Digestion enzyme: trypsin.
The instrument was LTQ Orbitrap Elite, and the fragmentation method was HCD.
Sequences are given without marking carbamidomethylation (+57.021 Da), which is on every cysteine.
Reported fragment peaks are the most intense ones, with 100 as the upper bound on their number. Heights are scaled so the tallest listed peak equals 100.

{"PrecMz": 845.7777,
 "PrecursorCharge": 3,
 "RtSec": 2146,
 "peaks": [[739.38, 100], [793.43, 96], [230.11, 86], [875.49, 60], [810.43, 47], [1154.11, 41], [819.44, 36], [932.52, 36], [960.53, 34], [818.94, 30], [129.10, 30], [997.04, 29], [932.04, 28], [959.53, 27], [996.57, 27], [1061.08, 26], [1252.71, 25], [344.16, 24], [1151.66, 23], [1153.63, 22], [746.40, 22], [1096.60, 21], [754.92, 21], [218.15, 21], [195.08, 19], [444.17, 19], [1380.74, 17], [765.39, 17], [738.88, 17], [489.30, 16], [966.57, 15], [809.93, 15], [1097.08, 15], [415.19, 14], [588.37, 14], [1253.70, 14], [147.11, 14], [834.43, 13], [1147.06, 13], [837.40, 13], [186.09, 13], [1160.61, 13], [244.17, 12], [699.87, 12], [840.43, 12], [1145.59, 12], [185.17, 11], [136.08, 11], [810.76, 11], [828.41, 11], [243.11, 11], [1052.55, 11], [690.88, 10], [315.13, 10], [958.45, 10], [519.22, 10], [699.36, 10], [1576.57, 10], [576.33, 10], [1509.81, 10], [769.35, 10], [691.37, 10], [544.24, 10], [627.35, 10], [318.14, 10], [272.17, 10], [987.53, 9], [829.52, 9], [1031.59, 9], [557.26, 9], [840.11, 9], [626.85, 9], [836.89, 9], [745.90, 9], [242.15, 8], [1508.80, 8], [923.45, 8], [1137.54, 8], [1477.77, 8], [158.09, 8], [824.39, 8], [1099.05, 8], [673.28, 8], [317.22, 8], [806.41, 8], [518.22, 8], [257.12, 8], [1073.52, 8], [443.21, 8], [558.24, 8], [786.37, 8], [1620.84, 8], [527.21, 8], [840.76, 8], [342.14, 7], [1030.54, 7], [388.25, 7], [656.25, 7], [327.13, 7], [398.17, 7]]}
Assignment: TQNAEEIIQQQTGGAHAAVVTAVAK
Probability correct: 99%
PTMs: none; Elemental formula: C107H179N33O38; Calculated monoisotopic mass: 2534.3089 Da; Share of listed intensity explained: 52%; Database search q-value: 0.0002; Observed mass: 2534.311 Da; Order not fixed by the main ion series: T1-Q2, G13-A15, A17-V19
Ion assignments: 129.10: y1-H2O | 147.11: y1 | 158.09: int NA-CO | 186.09: int NA | 218.15: y2 | 230.11: b2 | 242.15: int IQ | 243.11: int QN | 257.12: int QQ | 315.13: int NAE | 317.22: y3 | 327.13: b3-NH3 | 344.16: b3 | 388.25: y4 | 398.17: b4-NH3 | 415.19: b4 | 444.17: int NAEE | 489.30: y5 | 527.21: b5-NH3 | 544.24: b5 | 576.33: y13^2+ | 588.37: y6 | 626.85: y14^2+ | 627.35: y14^2+ isotope | 656.25: b6-NH3 | 673.28: b6 | 690.88: y15^2+ | 745.90: y16-H2O^2+ | 746.40: y16-NH3^2+ | 754.92: y16^2+ | 769.35: b7-NH3 | 786.37: b7 | 809.93: y17-H2O^2+ | 810.43: y17-NH3^2+ | 818.94: y17^2+ | 819.44: y17^2+ isotope | 829.52: y9 | 840.11: parent-NH3^3+ | 875.49: y18^2+ | 932.04: y19^2+ | 966.57: y10 | 987.53: y20-H2O^2+ | 1052.55: y21-NH3^2+ | 1061.08: y21^2+ | 1096.60: y22^2+ | 1137.54: b10-H2O | 1151.66: y13 | 1153.63: y23^2+ | 1252.71: y14 | 1380.74: y15 | 1508.80: y16 | 1509.81: y16 isotope